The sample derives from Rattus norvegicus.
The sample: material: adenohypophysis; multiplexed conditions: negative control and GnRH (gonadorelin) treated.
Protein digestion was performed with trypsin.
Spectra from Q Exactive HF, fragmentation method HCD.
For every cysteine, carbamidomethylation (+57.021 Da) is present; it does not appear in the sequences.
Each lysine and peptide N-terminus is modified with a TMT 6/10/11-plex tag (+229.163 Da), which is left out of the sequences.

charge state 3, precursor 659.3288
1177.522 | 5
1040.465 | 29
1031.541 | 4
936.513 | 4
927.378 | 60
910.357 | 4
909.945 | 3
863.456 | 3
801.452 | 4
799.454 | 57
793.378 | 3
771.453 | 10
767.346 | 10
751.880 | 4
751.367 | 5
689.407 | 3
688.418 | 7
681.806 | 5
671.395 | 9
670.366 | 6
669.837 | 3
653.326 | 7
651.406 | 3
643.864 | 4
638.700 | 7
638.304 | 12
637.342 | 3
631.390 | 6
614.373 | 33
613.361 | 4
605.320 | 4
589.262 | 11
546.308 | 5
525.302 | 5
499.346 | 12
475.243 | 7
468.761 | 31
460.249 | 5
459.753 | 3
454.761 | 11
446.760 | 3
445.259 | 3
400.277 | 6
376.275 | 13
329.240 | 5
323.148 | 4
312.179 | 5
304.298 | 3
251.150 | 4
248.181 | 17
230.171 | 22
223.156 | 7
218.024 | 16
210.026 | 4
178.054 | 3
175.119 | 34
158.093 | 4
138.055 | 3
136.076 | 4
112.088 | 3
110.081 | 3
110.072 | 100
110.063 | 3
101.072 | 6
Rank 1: VAVDGQHICEYYHR
Estimated probability: 0.99
Modified residues: only the fixed ones | Chemical formula: C84[13C]4H131N24[15N]O25S | Calculated monoisotopic mass: 1974.9573 Da | Mass error: +3.7 ppm | Explained intensity: 78% | Bonds covered: 13 of 13 | From protein: Galectin-9 (Lgals9, P97840) | Residues: 318-331 | Species: Rattus norvegicus | Measured neutral mass: 1974.965 Da
Annotated peaks: 101.072 = Q immonium, 110.072 = H immonium, 112.088 = R-17 immonium, 136.076 = Y immonium, 158.093 = y1-17, 175.119 = y1, 223.156 = int HI-28, 230.171 = tag ion, 251.150 = int HI, 312.179 = y2, 323.148 = int GQH, 329.240 = b1, 400.277 = b2, 459.753 = b7-18(2+), 460.249 = b7-17(2+), 468.761 = b7(2+), 475.243 = y3, 499.346 = b3, 525.302 = b8(2+), 589.262 = y8(2+), 605.320 = b9(2+), 614.373 = b4, 638.304 = y4, 653.326 = p-18(3+), 669.837 = b10(2+), 671.395 = b5, 681.806 = y10(2+), 751.367 = b11(2+), 767.346 = y5, 771.453 = a6, 799.454 = b6, 910.357 = y6-17, 927.378 = y6, 936.513 = b7, 1040.465 = y7, 1177.522 = y8